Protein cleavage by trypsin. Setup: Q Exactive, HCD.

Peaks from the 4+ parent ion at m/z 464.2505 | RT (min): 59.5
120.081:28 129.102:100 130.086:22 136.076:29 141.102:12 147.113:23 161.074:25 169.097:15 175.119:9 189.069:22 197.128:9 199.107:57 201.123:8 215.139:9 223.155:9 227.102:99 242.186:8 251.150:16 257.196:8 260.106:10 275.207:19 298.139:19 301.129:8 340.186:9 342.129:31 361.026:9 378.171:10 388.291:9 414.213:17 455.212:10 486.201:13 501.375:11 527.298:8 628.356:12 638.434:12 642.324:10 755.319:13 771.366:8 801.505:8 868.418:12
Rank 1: GMAPEIPEDLYHLIKK 99%
Mods: none
Chemical formula: C85H136N20O24S
Mass error: -1.5 ppm
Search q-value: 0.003
Precursor neutral mass: 1852.973 Da
Order not shown by the fragments: G1-M2, P4-E5, P7-L10
What each peak is: 129.102 -> y1-H2O; 342.129 -> PED internal; 136.076 -> imm Y; 161.074 -> a2; 147.113 -> y1; 130.086 -> y1-NH3; 189.069 -> b2; 298.139 -> APE internal; 275.207 -> y2; 414.213 -> LYH internal; 486.201 -> b5; 638.434 -> y5; 628.356 -> y10++; 501.375 -> y4; 260.106 -> b3; 455.212 -> IPED internal; 340.186 -> PEI internal; 388.291 -> y3; 527.298 -> LYHL internal; 801.505 -> y6; 257.196 -> y2-H2O